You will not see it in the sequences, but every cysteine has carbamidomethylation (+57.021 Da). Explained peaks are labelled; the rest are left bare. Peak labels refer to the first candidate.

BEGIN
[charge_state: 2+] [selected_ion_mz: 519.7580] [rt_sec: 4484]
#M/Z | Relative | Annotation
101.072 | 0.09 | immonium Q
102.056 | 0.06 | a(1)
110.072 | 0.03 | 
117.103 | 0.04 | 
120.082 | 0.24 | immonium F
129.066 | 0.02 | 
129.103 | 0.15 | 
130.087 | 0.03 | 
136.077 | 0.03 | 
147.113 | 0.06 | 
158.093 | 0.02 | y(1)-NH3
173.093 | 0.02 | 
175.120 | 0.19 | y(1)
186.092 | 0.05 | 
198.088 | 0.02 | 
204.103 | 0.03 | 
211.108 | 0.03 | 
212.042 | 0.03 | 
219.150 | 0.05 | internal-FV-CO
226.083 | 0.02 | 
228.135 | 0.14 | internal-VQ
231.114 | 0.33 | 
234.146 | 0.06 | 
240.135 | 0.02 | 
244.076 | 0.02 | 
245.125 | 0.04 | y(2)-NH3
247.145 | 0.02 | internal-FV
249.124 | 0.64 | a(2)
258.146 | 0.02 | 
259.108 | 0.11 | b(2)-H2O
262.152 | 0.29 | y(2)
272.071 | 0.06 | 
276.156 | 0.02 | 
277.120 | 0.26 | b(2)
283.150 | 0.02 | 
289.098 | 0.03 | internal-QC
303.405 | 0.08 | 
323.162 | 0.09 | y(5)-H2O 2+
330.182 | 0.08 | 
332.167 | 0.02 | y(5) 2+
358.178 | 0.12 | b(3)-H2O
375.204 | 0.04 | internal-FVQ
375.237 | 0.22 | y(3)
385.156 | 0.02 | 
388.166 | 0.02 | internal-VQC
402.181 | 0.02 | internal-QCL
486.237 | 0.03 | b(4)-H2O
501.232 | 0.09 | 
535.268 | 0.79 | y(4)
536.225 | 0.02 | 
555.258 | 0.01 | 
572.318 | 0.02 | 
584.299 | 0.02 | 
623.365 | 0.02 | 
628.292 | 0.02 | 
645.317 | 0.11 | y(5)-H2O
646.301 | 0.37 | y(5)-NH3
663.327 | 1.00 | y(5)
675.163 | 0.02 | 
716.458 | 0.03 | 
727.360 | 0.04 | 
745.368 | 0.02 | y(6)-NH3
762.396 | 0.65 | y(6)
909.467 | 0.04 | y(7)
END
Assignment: EFVQCLSR
Certainty: 99%
PTMs: only the fixed ones | Theoretical neutral mass: 1037.4964 Da | Intensity explained: 79% | Backbone bonds with an ion: 7 of 7 | From protein: Branched-chain-amino-acid aminotransferase (Bcat, Q9VYD5) | Observed mass: 1037.501 Da | Order not fixed by the main ion series: none

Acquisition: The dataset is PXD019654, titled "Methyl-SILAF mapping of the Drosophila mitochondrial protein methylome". This sample is of Drosophila melanogaster origin. The proteins were cleaved with trypsin. Fragmentation | HCD.